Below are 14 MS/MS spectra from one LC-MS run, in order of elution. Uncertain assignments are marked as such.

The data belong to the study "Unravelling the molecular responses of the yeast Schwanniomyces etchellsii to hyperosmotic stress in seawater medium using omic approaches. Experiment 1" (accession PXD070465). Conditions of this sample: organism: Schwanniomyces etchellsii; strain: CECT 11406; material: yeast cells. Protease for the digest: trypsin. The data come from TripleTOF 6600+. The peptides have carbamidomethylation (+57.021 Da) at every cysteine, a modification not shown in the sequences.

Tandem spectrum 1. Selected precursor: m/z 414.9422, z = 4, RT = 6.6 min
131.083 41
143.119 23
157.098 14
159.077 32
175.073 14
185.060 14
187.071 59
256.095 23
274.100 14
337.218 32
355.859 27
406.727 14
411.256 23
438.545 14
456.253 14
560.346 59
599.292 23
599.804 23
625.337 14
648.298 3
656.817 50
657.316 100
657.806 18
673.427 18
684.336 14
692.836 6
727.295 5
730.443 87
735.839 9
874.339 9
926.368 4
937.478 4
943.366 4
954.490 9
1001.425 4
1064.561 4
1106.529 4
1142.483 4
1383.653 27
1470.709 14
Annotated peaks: 625.337: y5, 599.292: y10++, 656.817: y11++, 1383.653: y12, 1470.709: y13, 735.839: y13++, 187.071: b2, 274.100: b3, 1064.561: y9-H2O, 648.298: y11-NH3++, 256.095: b3-H2O, 159.077: a2
Interpretation: ADSADDEEAKDVVHR
Match probability: 90%
Error: +0.6 ppm
Stretches of unproven order: A1-D2, D6-K10, D11-R15

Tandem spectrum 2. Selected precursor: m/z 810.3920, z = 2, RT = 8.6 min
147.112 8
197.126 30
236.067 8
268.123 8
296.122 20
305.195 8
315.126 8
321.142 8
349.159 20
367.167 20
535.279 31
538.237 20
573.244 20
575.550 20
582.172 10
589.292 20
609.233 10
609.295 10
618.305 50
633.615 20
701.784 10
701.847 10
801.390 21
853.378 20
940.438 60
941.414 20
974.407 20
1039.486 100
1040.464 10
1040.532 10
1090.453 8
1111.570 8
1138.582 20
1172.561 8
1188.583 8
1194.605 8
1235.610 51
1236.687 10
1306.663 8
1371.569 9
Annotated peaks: 147.112: y1, 853.378: y9, 940.438: y10, 1039.486: y11, 1235.610: y13, 618.305: y13++, 1306.663: y14, 609.295: y13-H2O++, 296.122: b3-H2O, 367.167: b4-H2O, 801.390: p-H2O++, 197.126: internal PV
Interpretation: EPSAPVVSSSSTGEASK
Match probability: 90%
Error: +0.5 ppm
Stretches of unproven order: E1-S3, P5-V6, S9-S16

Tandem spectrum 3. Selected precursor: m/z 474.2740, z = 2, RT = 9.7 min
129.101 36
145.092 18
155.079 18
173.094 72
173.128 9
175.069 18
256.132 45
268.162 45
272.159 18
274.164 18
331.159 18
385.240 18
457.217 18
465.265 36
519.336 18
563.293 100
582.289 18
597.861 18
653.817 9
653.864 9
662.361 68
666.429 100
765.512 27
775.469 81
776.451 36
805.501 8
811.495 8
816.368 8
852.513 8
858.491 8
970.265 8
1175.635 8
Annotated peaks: 563.293: y5, 662.361: y6, 775.469: y7, 173.094: b2, 385.240: b4, 129.101: y1-H2O, 858.491: y8-H2O, 155.079: b2-H2O, 268.162: b3-H2O, 465.265: p-H2O++
Interpretation: ATLVVSETK
Match probability: 90%
Error: -0.1 ppm
Stretches of unproven order: A1-T2, V5-K9

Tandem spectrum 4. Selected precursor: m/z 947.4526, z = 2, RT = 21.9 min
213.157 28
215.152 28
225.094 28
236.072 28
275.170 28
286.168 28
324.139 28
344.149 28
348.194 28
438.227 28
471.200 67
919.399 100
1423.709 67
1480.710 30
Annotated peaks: 275.170: y2, 1423.709: y13, 471.200: b4, 919.399: b8, 225.094: a2
Interpretation: DHAFYADVDLSGNTLQK
Match probability: 60%

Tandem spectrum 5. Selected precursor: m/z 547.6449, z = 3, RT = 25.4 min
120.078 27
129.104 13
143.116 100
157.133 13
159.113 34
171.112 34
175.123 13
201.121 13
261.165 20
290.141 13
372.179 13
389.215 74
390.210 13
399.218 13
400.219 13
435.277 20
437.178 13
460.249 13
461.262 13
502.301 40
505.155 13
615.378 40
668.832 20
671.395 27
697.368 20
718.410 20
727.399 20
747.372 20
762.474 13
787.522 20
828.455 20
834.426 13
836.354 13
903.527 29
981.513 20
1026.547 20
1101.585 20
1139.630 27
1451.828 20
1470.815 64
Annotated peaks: 290.141: y2, 389.215: y3, 502.301: y4, 615.378: y5, 671.395: y11++, 1470.815: y12, 171.112: b2, 1026.547: b9, 1139.630: b10, 727.399: y12-NH3++, 143.116: a2
Interpretation: AVELKIEDQLLVDR
Match probability: 90%
Error: -1.0 ppm
Stretches of unproven order: A1-V2, L4-Q9, D13-R14

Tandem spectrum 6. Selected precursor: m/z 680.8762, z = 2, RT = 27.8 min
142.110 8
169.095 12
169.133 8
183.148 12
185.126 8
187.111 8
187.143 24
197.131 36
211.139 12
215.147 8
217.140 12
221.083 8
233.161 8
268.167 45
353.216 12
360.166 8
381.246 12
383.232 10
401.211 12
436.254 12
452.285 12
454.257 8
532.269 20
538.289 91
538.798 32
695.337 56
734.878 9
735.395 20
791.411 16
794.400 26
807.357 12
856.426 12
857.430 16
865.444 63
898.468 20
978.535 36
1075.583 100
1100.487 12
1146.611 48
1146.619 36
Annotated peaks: 532.269: y4, 695.337: y5, 794.400: y6, 865.444: y7, 978.535: y8, 1075.583: y9, 538.289: y9++, 1146.619: y10, 383.232: b4, 197.131: b2-H2O, 268.167: b3-H2O, 187.143: a2, 353.216: internal APLA
Interpretation: ITAPLAVYDELR
Match probability: 99%
Error: -1.4 ppm
Stretches of unproven order: I1-T2, D9-R12

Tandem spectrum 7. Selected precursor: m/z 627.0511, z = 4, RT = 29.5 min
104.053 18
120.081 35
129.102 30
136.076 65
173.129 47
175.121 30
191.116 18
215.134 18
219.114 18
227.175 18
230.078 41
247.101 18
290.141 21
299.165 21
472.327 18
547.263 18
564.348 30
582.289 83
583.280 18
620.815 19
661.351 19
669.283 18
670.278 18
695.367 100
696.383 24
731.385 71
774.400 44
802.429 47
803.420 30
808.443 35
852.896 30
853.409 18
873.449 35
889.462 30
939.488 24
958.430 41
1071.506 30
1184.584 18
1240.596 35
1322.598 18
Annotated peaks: 175.121: y1, 774.400: y6, 873.449: y7, 1240.596: y10, 620.815: y10++, 547.263: b4, 731.385: b6, 802.429: b7, 889.462: b8, 958.430: b18-H2O++, 120.081: Imm-F, 136.076: Imm-Y
Interpretation: NFRELAASSDSSFGYVDSIFHR
Match probability: 90%
Error: +1.3 ppm
Stretches of unproven order: N1-E4, L5-A6, S9-S12, F13-Y15, D17-H21

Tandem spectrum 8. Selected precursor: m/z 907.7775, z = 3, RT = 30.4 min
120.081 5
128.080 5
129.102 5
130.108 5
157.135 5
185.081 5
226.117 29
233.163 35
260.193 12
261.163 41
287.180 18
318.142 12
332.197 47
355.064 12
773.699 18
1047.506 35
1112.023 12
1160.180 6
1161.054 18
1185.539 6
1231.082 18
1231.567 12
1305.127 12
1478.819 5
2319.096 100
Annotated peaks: 260.193: y2, 1047.506: y17++, 2319.096: y19, 1231.082: y21++, 261.163: b2, 332.197: b3, 1231.567: b21++, 129.102: y1-H2O, 233.163: a2, 226.117: internal PQ, 120.081: Imm-F
Interpretation: IFAAPQPETLNRDWQEASDEYLK
Match probability: 60%

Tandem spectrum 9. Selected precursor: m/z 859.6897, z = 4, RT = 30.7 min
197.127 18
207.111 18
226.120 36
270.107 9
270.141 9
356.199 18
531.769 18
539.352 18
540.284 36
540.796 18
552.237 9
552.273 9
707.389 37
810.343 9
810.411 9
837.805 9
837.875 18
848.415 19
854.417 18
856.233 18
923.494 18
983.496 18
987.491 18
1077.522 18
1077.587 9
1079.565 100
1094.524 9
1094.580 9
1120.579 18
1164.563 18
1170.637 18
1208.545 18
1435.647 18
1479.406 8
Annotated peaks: 707.389: y6, 1079.565: y9, 540.284: y9++, 848.415: b7, 1208.545: b10, 1435.647: b12, 987.491: b17++, 531.769: y9-NH3++, 207.111: a2, 197.127: internal PV, 226.120: internal PQ
Interpretation: AYDEKQINDMLNKPVLTPQGTPQFANSLFR
Match probability: 60%

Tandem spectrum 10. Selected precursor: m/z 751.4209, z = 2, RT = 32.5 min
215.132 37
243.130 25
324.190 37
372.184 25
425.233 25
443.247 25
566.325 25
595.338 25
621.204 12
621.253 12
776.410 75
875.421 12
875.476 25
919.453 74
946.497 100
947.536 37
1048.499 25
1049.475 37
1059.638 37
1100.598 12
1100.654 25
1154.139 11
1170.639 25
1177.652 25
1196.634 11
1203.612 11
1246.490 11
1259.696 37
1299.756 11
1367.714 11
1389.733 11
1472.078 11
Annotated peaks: 776.410: y6, 875.476: y7, 946.497: y8, 1259.696: y11, 243.130: b2, 443.247: b4, 425.233: b4-H2O
Interpretation: IESLLAVTNWTVR
Match probability: 90%
Error: -1.9 ppm
Stretches of unproven order: I1-E2, S3-L4, T8-R13

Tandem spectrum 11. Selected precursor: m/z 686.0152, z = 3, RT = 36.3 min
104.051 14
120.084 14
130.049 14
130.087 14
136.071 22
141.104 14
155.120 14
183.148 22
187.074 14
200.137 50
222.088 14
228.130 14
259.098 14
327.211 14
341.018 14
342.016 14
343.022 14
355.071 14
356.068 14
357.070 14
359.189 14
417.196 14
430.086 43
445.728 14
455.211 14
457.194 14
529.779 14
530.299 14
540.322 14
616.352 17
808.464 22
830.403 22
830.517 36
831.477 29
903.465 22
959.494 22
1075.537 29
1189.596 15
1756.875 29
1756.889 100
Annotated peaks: 1075.537: y9, 1189.596: y10, 830.403: y14++, 1756.875: y15, 187.074: b2, 130.087: y1-NH3
Interpretation: ADLPIDEINTLSDHLFDK
Match probability: 90%
Error: +3.8 ppm
Stretches of unproven order: A1-D2, I5-I8, T10-K18

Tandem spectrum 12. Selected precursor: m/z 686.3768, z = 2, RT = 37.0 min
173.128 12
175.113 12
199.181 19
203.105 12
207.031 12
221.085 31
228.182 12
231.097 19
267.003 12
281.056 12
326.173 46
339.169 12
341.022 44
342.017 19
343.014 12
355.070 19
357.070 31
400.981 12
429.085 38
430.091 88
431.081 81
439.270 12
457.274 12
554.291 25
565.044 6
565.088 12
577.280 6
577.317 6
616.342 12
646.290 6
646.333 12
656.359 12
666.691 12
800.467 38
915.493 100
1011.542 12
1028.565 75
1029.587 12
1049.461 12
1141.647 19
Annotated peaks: 616.342: y5, 800.467: y7, 915.493: y8, 1028.565: y9, 1141.647: y10, 231.097: b2, 457.274: b4, 1011.542: y9-NH3, 326.173: b3-H2O, 554.291: b5-H2O, 203.105: a2
Interpretation: ETIIDLANDVLR
Match probability: 90%
Error: -1.1 ppm
Stretches of unproven order: E1-T2, L6-A7, N8-R12

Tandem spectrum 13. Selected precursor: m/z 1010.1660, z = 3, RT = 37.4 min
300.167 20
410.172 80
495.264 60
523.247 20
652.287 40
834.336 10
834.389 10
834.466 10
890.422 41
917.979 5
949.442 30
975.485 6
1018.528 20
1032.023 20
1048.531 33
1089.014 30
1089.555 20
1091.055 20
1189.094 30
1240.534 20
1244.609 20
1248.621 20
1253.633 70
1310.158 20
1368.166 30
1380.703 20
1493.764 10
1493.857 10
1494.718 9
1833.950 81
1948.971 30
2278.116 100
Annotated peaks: 890.422: y8, 1018.528: y9, 1380.703: y12, 1493.764: y13, 1833.950: y17, 1948.971: y18, 2278.116: y21, 1189.094: y22++, 1253.633: y23++, 1310.158: y24++, 410.172: b3, 523.247: b4, 652.287: b5, 1244.609: y23-H2O++, 834.389: b7-H2O, 949.442: b8-H2O, 495.264: a4
Interpretation: FFDIEVTDIDPSGVLSFQKLDADTEAR
Match probability: 90%
Error: +1.6 ppm
Stretches of unproven order: F1-D3, T7-I9, P11-V14, S16-Q18, L20-R27

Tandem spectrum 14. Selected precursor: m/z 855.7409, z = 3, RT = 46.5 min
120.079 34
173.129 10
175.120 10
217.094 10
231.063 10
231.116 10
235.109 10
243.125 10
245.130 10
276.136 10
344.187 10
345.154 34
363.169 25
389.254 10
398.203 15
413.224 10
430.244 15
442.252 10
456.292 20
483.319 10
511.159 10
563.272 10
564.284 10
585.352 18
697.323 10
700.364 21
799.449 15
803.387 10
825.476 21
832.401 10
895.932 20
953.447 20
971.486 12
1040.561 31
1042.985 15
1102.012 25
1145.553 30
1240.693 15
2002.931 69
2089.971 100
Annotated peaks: 175.120: y1, 825.476: y6, 895.932: y14++, 953.447: y15++, 2002.931: y16, 2089.971: y17, 1102.012: y18++, 1145.553: y19++, 276.136: b3, 363.169: b4, 563.272: b6, 345.154: b4-H2O, 235.109: internal FS, 120.079: Imm-F
Interpretation: GAFSISPDQMTDEVFDFIFSRR
Match probability: 90%
Error: +0.1 ppm
Stretches of unproven order: G1-F3, Q9-D16, F17-R21